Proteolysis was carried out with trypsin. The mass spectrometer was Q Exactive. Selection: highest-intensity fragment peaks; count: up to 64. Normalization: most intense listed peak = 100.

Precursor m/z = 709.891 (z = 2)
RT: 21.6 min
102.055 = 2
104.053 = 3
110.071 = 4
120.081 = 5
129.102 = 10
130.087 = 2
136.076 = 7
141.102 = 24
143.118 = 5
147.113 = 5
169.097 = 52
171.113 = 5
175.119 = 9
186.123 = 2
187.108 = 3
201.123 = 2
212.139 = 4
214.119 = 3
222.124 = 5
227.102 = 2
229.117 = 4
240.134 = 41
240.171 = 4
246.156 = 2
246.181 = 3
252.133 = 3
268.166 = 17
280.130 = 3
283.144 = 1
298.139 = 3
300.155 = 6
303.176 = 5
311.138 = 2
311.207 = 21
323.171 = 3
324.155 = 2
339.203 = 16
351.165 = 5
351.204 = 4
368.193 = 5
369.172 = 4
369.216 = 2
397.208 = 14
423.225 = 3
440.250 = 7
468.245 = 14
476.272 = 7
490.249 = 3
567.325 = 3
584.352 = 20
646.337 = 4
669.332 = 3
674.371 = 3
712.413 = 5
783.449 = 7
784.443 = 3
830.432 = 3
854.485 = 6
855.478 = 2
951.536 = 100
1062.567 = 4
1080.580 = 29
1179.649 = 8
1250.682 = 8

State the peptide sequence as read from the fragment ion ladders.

Precursor (2+) at m/z 709.891: neutral mass 1417.767 Da.

y ladder as read from the C-terminus, with water plus a proton (19.018) as the base:
y1 175.119: +156.101 = R
y2 246.156: +71.037 = A
y3 303.176: +57.020 = G
y? 584.352: +281.176 = a stretch of undetermined residues
y? 712.413: +128.061 = Q
y? 783.449: +71.036 = A
y? 854.485: +71.036 = A
y? 951.536: +97.051 = P
y? 1080.580: +129.044 = E
y? 1179.649: +99.069 = V
y? 1250.682: +71.033 = A
Between the last y ion and the whole peptide (MH+): 168.09 = a gap that could be A + P

b series, N-terminal residue first, counted from a proton (1.007):
b2 169.097: +168.090 = a gap that could be A + P
b3 240.134: +71.037 = A
b4 339.203: +99.069 = V
b5 468.245: +129.042 = E

Together the steps give [168.090]AVEPAAQ[281.176]GAR, with each open stretch written as its mass.

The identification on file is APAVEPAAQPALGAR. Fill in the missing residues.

168.090: AP, 168.090 by calculation
281.176: PAL, 281.174 by calculation
Its calculated mass is 1417.768 Da, and the precursor gives 1417.767.

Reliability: near certain, 99%
Identified fragments: 102.055 (imm. E), 141.102 (a2), 143.118 (AV-CO internal), 169.097 (b2), 171.113 (AV internal), 175.119 (y1), 201.123 (VE-CO internal), 212.139 (a3), 222.124 (b3-H2O), 227.102 (EP internal), 229.117 (VE internal), 240.134 (b3), 246.156 (y2), 268.166 (PAV internal), 280.130 (EPA-H2O internal), 298.139 (EPA internal), 300.155 (AVE internal), 303.176 (y3), 311.207 (a4), 339.203 (b4), 368.193 (PAAQ internal), 397.208 (PAVE internal), 440.250 (a5), 468.245 (b5), 476.272 (y10^2), 567.325 (y6-NH3), 584.352 (y6), 674.371 (y14^2), 712.413 (y7), 783.449 (y8), 854.485 (y9), 951.536 (y10), 1062.567 (y11-H2O), 1080.580 (y11), 1179.649 (y12), 1250.682 (y13)